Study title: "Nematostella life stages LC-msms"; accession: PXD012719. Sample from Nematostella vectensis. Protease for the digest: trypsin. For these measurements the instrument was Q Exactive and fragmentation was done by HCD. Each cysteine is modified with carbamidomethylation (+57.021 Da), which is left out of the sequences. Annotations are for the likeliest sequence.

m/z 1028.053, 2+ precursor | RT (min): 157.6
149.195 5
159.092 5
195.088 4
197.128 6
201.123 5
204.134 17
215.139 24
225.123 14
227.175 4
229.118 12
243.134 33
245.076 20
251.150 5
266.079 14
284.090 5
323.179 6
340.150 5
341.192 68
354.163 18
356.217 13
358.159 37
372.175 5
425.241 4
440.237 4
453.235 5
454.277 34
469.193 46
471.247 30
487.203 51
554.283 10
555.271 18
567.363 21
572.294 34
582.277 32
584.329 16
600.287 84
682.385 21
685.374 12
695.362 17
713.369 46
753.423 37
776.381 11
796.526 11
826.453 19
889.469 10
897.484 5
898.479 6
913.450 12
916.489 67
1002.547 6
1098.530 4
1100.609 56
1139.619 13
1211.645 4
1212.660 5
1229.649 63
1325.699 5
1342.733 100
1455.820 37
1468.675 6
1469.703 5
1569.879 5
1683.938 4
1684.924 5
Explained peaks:
mz,ion
204.134,y2+ +GK
341.192,y3+ +H
454.277,y4+ +I
567.363,y5+ +I
682.385,y6+ +D
753.423,y7+ +A
916.489,y8+ +Y
1100.609,y10+ +AI
1229.649,y11+ +E
1342.733,y12+ +I
1455.820,y13+ +I
1683.938,y15+ +DL
243.134,b2+ +EL
372.175,b3+ +E
487.203,b4+ +D
600.287,b5+ +L
713.369,b6+ +I
826.453,b7+ +I
1139.619,b10+ +EAI
898.479,y8-H2O+
1211.645,y11-H2O+
1325.699,y12-NH3+
225.123,b2-H2O+
354.163,b3-H2O+
469.193,b4-H2O+
582.277,b5-H2O+
695.362,b6-H2O+
215.139,a2+
572.294,a5+
685.374,a6+
195.088,HG internal
201.123,DL-CO internal
227.175,LI internal
229.118,DL internal
245.076,ED internal
251.150,IH internal
340.150,LED-H2O internal
356.217,IIE internal
358.159,LED internal
471.247,LEDL internal
Peptide matches:
- ELEDLIIEAIYADIIHGK	secure
Elemental formula: C94H151N21O30; Theoretical neutral mass: 2054.0936 Da; Bond coverage: 14 of 17; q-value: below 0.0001; Protein's organism: Nematostella vectensis; Order not shown by the fragments: E1-L2, A9-I10, G17-K18